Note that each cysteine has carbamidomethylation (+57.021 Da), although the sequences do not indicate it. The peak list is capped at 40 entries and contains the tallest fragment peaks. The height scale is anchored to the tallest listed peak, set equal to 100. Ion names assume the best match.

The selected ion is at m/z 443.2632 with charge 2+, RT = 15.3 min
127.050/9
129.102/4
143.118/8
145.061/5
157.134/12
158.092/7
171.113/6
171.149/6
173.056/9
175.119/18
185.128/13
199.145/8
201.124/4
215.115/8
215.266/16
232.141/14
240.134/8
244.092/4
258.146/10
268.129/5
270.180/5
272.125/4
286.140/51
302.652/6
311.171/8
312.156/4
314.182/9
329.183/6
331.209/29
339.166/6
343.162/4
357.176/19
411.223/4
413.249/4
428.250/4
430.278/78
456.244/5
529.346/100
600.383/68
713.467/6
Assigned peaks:
175.12: y1 +R
232.14: y2 +G
331.21: y3 +V
430.28: y4 +V
529.35: y5 +V
600.38: y6 +A
713.47: y7 +L
173.06: b2 +GD
286.14: b3 +L
357.18: b4 +A
456.24: b5 +V
158.09: y1-17
215.12: y2-17
314.18: y3-17
413.25: y4-17
268.13: b3-18
339.17: b4-18
145.06: a2
258.15: a3
329.18: a4
428.25: a5
143.12: int AV-28
157.13: int LA-28
171.11: int AV
171.15: int VV-28
185.13: int LA
199.15: int VV
270.18: int AVV
Best candidate: GDLAVVVGR, probability 0.99
Formula: C38H68N12O12
Explained intensity: 87%
Protein match: Nucleoside diphosphate kinase (NDPK4, V9NBF1)
Order not fixed by the main ion series: G1-D2

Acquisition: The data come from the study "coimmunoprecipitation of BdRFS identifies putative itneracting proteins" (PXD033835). Sample species: Brachypodium distachyon. Sample conditions: material: leaf; health: healthy; extract: co-immunoprecipitation eluate, in-gel trypsin digest. The digestion used trypsin. The mass spectrometer used was Q Exactive HF, with HCD as the fragmentation method.